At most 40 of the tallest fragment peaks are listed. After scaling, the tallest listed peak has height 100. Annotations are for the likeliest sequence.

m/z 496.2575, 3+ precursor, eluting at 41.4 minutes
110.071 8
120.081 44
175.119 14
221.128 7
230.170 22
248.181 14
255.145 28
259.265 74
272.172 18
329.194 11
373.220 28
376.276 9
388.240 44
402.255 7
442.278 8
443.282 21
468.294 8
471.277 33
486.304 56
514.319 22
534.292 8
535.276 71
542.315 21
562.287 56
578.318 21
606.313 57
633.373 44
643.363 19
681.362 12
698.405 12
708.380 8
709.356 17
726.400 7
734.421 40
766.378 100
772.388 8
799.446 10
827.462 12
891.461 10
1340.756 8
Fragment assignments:
imm. F: 120.081
y1: 175.119
intact tag: 230.170
y2-NH3: 255.145
y2: 272.172
y3: 373.220
b2: 388.240
y4-H2O: 468.294
b3-CH4SO: 471.277
y4: 486.304
b3: 535.276
b4-CH4SO: 542.315
a4: 578.318
b4: 606.313
y5: 633.373
y6: 734.421
Putative IDs:
1. [TMT6plex]-TGM[Oxidation]AM[Oxidation]TFITPR [99%]
PTMs: a TMT 6/10/11-plex tag on the N-terminus, oxidation on M3 and oxidation on M5
Molecular formula: C61[13C]4H108N15[15N]O19S2
Calculated monoisotopic mass: 1485.7523 Da
Mass error: -1.1 ppm
From protein: DEAD-box ATP-dependent RNA helicase CshA (cshA, P96614)
Position in protein: 338-348
Order not fixed by the main ion series: T1-G2

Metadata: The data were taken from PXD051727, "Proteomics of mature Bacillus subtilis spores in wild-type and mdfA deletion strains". The material is from Bacillus subtilis PY79. Sample conditions: strain: PY79; material: mature spores; extract: high pH reversed-phase peptide fraction; fraction: 6. The protease here was trypsin. Instrument of acquisition: Orbitrap Fusion.